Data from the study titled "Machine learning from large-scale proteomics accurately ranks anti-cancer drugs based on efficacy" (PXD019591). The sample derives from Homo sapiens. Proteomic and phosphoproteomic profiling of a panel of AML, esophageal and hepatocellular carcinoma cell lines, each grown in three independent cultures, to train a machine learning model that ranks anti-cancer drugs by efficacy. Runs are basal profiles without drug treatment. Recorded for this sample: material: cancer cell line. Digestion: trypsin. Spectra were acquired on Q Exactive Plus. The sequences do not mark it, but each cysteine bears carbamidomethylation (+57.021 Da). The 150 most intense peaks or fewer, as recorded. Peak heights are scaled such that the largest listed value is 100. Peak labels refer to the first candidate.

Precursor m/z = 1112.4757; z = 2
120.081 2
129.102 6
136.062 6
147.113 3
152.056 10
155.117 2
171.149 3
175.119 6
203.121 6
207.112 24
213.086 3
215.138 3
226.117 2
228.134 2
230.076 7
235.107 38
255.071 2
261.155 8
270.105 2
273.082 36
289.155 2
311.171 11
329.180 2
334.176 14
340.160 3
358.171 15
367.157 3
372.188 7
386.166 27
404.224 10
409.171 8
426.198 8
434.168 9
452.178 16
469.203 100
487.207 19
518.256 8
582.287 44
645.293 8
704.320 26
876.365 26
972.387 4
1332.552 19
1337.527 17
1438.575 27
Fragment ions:
129.102 y1-H2O
147.113 y1
215.138 internal LT
228.134 internal NL
230.076 internal GDG
255.071 b2-H2O
261.155 y2
273.082 b2
311.171 internal NLT-H2O
329.180 internal NLT
358.171 a3
372.188 y3-NH3
386.166 b3
469.203 b4-H2O
518.256 y4
582.287 b5-H2O
704.320 y6
876.365 y8
1337.527 y12
1438.575 y13
Best candidate: (+43.01)-DNLTLWTSDMQGDGEEQNK
Conf.: 85%
Chemical formula: C90H138N26O38S; Bond coverage: 9 of 18; Organism: Homo sapiens; Observed mass: 2222.937 Da; Residues whose order the peaks leave open: D1-N2, T4-W6, S8-Q11, G12-D13, G14-E15, E16-Q17